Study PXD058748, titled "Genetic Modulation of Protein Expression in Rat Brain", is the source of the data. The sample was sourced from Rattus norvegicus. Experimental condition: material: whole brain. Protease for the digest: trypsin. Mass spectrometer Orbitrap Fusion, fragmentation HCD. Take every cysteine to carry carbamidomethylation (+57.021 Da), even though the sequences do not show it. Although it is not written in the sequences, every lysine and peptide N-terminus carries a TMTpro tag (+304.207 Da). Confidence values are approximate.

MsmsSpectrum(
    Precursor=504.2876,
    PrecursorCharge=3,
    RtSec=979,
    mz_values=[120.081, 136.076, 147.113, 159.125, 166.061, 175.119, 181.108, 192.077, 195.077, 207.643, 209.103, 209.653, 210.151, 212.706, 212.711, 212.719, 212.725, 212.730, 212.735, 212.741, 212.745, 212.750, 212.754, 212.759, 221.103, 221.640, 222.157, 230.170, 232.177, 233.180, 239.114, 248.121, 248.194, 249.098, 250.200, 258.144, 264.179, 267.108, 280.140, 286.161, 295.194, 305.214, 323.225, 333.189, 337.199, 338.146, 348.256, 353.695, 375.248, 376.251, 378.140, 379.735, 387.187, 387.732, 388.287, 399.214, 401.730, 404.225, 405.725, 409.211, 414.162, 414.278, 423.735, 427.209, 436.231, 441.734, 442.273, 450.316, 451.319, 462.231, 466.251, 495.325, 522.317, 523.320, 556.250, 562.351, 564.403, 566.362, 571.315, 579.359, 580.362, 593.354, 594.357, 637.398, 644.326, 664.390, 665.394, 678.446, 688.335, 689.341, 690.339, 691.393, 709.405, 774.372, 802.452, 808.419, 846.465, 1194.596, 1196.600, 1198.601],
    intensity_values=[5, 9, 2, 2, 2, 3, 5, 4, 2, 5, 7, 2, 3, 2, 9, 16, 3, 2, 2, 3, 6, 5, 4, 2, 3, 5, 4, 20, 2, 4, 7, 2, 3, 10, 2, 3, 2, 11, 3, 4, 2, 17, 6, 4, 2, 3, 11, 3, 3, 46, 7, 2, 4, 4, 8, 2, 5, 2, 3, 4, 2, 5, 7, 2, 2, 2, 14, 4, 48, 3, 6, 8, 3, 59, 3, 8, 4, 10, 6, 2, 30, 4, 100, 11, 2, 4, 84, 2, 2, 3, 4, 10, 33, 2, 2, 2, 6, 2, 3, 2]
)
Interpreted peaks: imm F 120.081 | int AH-CO 181.108 | int AH 209.103 | int HE-CO 239.114 | int HE-H2O 249.098 | int HE 267.108 | int AAH 280.140 | cleaved tag 305.214 | int AHE 338.146 | a1 348.256 | b1 376.251 | b5 2+ 401.730 | y4 2+ 423.735 | int FAAH 427.209 | y1 451.319 | b6 2+ 466.251 | a2 495.325 | b2 523.320 | y2-H2O 562.351 | a3 566.362 | y2 580.362 | b3 594.357 | a4 637.398 | b4 665.394 | y3-H2O 691.393 | y3 709.405 | b5 802.452 | y4 846.465
Rank 1: AFAAHEEK
Match confidence: 0.99
Modifications: only the fixed ones; Elemental formula: C56[13C]14H109N13[15N]4O19; Calculated monoisotopic mass: 1509.8437 Da; Mass error: -1.8 ppm; Share of listed intensity explained: 66%; Protein match: Nuclear receptor binding protein 2 (Nrbp2, D3ZA69); Residues: 77-84; Protein's organism: Rattus norvegicus; Neutral mass: 1509.841 Da